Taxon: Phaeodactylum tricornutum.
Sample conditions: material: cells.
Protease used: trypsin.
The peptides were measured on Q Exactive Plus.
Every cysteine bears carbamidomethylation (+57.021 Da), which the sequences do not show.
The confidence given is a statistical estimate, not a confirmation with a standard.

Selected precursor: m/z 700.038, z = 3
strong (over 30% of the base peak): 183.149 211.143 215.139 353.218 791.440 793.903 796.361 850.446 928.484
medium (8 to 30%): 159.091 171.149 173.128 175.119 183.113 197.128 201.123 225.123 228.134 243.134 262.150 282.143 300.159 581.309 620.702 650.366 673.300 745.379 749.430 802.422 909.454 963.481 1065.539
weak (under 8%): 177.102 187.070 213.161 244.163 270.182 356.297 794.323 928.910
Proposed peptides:
- EIGVLPPIGFFDPLGFTTR + a sodium ion in place of a proton (+21.982 Da) (site open) [0.40]
- other [0.60]
Observed mass: 2097.092 Da
Marked peaks:
ion	m/z
y1	175.119
y5	581.309
y7	791.440
y13++	745.379
y14++	793.903
y15++	850.446
y17++	928.484
b2	243.134
b3	300.159
b2-H2O	225.123
b3-H2O	282.143
a2	215.139
internal-LP-CO	183.149
internal-LP	211.143
internal-VL	213.161
internal-IGV	270.182